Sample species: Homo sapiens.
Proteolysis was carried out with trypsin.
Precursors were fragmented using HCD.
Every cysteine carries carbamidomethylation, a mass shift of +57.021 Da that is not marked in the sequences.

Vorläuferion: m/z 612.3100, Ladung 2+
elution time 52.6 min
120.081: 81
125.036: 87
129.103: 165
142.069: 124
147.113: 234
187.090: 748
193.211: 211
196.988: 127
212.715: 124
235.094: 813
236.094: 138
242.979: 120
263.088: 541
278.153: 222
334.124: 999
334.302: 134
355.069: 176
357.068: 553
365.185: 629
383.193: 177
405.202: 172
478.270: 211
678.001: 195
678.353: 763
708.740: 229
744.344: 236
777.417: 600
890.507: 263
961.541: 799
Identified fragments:
334.124 → b3+
235.094 → a2+
961.541 → y9+
678.353 → y6+
365.185 → y3+
777.417 → y7+
263.088 → b2+
890.507 → y8+
147.113 → y1+
278.153 → y2+
478.270 → y4+
129.103 → y1-H2O+
Candidate: MMALVAELSMK
ID confidence: 90%
Modified residues: none
Calculated mass: 1222.6124 Da
Precursor mass error: -5.7 ppm
Explained intensity: 63%
Organism: Homo sapiens